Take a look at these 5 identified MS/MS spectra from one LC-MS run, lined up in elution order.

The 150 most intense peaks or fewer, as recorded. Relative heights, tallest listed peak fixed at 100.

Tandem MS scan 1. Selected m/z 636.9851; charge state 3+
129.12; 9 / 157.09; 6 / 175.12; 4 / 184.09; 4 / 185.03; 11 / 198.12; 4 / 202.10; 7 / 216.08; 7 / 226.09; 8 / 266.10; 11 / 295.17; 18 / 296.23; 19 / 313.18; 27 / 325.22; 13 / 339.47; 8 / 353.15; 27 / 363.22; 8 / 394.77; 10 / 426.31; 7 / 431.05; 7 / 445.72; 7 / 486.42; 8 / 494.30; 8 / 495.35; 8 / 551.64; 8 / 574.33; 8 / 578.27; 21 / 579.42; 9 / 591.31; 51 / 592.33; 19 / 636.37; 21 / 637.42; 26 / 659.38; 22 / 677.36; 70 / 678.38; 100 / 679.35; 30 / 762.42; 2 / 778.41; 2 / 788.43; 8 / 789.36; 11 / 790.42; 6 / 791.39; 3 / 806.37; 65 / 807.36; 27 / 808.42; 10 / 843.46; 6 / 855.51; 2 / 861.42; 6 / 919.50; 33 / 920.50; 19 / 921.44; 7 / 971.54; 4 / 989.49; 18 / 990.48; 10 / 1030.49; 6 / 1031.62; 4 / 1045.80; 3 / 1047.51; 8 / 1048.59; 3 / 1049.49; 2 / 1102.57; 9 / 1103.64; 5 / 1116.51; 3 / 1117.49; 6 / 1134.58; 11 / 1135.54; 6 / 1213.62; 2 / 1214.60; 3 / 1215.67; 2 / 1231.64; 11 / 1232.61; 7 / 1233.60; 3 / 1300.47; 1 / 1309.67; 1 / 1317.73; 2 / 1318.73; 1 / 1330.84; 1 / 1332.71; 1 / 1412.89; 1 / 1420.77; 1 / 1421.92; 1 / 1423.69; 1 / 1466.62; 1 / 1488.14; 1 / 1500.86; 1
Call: GAHSPQVPSQLQSPMTSR isolated at M+1
Confidence: fairly confident
Theoretical neutral mass: 1906.9319 Da
Fragment ions: b2 129.12 | y1-H2O 157.09 | y1 175.12 | b3 266.10 | y5++ 296.23 | a4 325.22 | b7++ 339.47 | b4 353.15 | y3 363.22 | b10-H2O++ 486.42 | y4 494.30 | b10++ 495.35 | b11++ 551.64 | y5-NH3 574.33 | b6 578.27 | b6 isotope 579.42 | y5 591.31 | y5 isotope 592.33 | b13++ or b7-H2O 659.38 | b7 677.36 | y6 678.38 | y6 isotope 679.35 | y14++ 778.41 | y7-H2O 788.43 | y7-NH3 789.36 | y7-NH3 isotope 790.42 | y7 806.37 | y7 isotope 807.36 | b9-H2O 843.46 | b9 861.42 | y8 919.50 | y8 isotope 920.50 | b10-H2O 971.54 | b10 989.49 | b10 isotope 990.48 | y9-NH3 1030.49 | y9-NH3 isotope 1031.62 | y9 1047.51 | y9 isotope 1048.59 | b11 1102.57 | b11 isotope 1103.64 | y10 1134.58 | y10 isotope 1135.54 | y11-NH3 1214.60 | y11-NH3 isotope 1215.67 | y11 1231.64 | y11 isotope 1232.61 | b13 1317.73 | b13 isotope 1318.73

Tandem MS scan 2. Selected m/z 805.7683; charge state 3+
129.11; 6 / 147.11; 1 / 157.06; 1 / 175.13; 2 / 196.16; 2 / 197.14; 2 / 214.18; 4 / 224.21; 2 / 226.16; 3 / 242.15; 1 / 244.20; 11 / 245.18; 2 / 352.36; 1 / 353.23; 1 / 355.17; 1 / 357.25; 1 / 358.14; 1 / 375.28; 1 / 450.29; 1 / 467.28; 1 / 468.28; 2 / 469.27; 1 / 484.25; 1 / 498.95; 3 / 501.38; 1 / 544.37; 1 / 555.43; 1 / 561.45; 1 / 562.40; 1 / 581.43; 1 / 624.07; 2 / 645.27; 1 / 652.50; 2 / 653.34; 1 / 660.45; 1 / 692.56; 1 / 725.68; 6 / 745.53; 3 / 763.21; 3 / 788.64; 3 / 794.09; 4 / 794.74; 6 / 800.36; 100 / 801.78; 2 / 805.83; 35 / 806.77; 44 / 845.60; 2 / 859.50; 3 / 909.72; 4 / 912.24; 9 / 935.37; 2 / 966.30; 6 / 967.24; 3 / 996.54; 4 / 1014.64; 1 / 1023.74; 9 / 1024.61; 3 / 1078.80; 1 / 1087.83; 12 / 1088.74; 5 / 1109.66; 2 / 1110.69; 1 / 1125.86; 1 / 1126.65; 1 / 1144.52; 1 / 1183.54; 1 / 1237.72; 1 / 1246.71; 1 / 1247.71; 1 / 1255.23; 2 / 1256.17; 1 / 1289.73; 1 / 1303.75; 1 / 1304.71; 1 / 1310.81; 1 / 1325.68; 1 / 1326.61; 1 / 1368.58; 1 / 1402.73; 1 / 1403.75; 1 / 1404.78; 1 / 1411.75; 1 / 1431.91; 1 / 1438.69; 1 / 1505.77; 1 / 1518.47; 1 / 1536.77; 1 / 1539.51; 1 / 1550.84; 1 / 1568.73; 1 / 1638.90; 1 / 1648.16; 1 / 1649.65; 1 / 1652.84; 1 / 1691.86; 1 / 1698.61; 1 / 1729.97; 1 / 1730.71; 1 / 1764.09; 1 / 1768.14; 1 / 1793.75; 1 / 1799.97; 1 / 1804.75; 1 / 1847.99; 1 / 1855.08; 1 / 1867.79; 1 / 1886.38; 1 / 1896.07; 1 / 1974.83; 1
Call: QIKDLEQEKGHLHQAVWSLR
Confidence: confident
Theoretical neutral mass: 2414.2819 Da
Fragment ions: a2 214.18 | b4-NH3 468.28 | b4-NH3 isotope 469.27 | y8++ 498.95 | y11++ 652.50 | y18+++ 725.68 | y19+++ 763.21 | y7 859.50 | y15++ 909.72 | y8 996.54 | y17++ 1023.74 | y18++ 1087.83

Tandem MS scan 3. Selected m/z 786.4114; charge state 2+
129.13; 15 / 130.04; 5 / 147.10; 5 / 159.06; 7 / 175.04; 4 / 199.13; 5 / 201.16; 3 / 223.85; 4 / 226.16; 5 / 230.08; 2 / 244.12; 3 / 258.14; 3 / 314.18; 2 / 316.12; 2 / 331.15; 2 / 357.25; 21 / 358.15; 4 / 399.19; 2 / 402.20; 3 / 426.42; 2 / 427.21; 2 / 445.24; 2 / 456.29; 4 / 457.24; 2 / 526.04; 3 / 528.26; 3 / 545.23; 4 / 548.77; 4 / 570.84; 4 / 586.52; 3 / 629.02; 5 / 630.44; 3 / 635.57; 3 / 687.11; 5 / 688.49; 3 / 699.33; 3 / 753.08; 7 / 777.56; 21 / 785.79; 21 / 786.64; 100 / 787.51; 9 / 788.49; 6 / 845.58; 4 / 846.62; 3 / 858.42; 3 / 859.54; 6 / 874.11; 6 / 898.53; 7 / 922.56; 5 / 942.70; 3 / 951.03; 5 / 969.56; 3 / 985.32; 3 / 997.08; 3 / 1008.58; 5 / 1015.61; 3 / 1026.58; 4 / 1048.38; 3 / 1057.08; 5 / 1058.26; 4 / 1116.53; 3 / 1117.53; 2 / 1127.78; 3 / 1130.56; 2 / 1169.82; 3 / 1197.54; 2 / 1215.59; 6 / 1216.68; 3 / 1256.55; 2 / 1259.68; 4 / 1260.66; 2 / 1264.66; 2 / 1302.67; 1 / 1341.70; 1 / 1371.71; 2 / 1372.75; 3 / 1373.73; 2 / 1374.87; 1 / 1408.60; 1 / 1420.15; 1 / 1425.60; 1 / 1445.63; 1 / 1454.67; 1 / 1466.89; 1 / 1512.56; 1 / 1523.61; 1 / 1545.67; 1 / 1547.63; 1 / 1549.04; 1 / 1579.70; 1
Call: EADETKLAEEVPLK
Confidence: confident
Theoretical neutral mass: 1570.8090 Da
Fragment ions: y1-H2O 129.13 | y1 147.10 | b2 201.16 | b3 316.12 | y3 357.25 | y3 isotope 358.15 | b4-H2O 427.21 | b4 445.24 | y4 456.29 | b5-H2O 528.26 | y11++ 629.02 | precursor-H2O++ 777.56 | b8 858.42 | y8 898.53 | y9-H2O 1008.58 | y9 1026.58 | b10 1116.53 | b10 isotope 1117.53 | y10 1127.78 | b11-H2O 1197.54 | b11 1215.59 | b11 isotope 1216.68 | y11 1256.55 | y12 1371.71 | b13-NH3 1408.60 | b13 1425.60

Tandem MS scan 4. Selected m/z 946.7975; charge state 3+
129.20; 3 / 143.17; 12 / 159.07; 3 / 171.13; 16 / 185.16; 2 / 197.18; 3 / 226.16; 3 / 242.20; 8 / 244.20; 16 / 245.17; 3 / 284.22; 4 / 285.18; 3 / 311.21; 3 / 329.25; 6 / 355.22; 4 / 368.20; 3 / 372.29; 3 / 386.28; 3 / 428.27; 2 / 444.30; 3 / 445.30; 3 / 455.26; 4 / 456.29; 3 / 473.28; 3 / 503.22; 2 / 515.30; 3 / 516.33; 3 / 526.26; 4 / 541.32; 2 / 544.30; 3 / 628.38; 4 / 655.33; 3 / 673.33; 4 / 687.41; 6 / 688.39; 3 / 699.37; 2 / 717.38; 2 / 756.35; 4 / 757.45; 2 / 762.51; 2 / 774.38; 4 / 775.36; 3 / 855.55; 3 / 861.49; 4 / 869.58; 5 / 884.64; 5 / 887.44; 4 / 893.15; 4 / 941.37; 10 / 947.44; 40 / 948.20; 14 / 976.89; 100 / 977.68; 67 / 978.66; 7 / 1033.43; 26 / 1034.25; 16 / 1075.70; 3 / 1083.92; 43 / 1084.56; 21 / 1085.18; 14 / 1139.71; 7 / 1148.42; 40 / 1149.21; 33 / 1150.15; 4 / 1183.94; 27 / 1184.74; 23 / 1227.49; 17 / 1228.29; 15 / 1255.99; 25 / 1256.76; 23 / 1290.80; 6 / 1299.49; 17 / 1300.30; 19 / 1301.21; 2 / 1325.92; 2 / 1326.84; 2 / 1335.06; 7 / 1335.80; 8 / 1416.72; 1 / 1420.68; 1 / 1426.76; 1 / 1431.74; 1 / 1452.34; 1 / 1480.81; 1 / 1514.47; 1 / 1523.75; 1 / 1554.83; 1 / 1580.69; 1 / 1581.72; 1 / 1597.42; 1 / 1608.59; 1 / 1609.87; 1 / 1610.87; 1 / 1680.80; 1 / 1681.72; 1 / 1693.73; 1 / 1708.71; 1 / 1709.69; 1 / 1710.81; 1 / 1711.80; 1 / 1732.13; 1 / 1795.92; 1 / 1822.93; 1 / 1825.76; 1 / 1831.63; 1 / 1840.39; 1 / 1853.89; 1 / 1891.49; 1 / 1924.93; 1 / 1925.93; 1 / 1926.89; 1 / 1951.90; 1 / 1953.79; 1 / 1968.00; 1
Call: GLASGSAETLPANFRVTSSMSSPSMQPK
Confidence: confident
Theoretical neutral mass: 2837.3688 Da
Fragment ions: y1-H2O 129.20 | a2 143.17 | b2 171.13 | y2-H2O 226.16 | b3 242.20 | y2 244.20 | b4-H2O 311.21 | b4 329.25 | y3-NH3 355.22 | b5-H2O 368.20 | y3 372.29 | b5 386.28 | b6-H2O 455.26 | b6 473.28 | y4 503.22 | b7-H2O 526.26 | b7 544.30 | b8-H2O 655.33 | b8 673.33 | y6 687.41 | y6 isotope 688.39 | y8 861.49 | b10-H2O 869.58 | b10 887.44 | y18++ 976.89 | y19++ or b21++ 1033.43 | y20++ 1083.92 | y21++ 1148.42 | y22++ 1183.94 | y23++ 1227.49 | y24++ 1255.99 | y25++ 1299.49

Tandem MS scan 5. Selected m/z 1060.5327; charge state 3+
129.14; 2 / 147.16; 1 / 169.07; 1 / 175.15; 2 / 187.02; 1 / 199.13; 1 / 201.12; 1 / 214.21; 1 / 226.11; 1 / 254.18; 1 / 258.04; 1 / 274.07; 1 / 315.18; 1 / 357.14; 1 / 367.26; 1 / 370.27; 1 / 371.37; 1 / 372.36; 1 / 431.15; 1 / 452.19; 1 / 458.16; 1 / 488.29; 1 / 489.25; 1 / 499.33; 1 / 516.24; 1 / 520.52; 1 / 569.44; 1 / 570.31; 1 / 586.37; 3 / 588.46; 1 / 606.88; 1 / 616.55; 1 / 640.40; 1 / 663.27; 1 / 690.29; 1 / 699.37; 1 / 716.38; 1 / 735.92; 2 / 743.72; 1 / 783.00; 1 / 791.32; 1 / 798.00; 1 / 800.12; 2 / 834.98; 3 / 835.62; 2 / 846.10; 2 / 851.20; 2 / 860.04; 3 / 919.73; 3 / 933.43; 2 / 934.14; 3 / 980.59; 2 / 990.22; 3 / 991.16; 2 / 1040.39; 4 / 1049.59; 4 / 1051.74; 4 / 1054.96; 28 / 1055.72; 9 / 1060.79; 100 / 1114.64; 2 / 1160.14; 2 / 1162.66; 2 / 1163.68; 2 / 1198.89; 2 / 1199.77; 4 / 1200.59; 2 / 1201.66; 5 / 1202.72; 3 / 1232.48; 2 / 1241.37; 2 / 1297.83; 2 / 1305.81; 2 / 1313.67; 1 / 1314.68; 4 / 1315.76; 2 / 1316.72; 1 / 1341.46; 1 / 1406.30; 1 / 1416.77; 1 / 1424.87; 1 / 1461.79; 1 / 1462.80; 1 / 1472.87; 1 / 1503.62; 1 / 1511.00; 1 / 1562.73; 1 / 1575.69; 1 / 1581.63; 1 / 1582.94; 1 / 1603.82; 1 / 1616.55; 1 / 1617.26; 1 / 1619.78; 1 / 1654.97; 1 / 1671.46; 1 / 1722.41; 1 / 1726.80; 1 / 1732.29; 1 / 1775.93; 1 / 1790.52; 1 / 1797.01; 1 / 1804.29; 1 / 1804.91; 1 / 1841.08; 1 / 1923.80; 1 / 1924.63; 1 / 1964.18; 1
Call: QLQEAHRDFGPSSQHFLSTSVQLPWQR
Confidence: confident
Theoretical neutral mass: 3178.5697 Da
Fragment ions: y1 175.15 | a2 214.21 | b4 499.33 | y4-NH3 569.44 | y4 586.37 | b11++ 640.40 | b6-NH3 690.29 | y5 699.37 | y13++ 800.12 | b15++ 860.04 | b16++ 933.43 | b17++ 990.22 | precursor-H2O+++ 1054.96 | y9 1114.64 | y10 1201.66 | y10 isotope 1202.72 | b22++ 1241.37 | b23++ 1297.83 | y22++ 1305.81 | y11 1314.68 | y11 isotope 1315.76 | y23++ 1341.46 | y12 1461.79 | y12 isotope 1462.80

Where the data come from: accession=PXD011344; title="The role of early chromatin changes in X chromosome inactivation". The sample derives from Mus musculus. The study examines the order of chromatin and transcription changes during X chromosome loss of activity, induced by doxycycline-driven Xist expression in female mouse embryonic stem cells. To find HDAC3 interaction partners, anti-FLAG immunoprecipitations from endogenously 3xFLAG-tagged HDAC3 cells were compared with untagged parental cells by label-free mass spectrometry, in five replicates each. Nuclear extracts, anti-FLAG M2 magnetic bead IP, on-bead trypsin/LysC digestion, C18 StageTip desalting; nano-LC on 50 cm C18 column, 100 min gradient, Orbitrap Fusion with HCD fragmentation and ion trap MS2; label-free quantification. The sample: strain: TX1072 female embryonic stem cell line or derived clone; material: embryonic stem cell nuclear extract; extract: anti-FLAG immunoprecipitation, on-bead digest. The protease used was trypsin. Fragmentation: HCD; instrument: Orbitrap Fusion. Fragment tolerance: 0.5 m/z.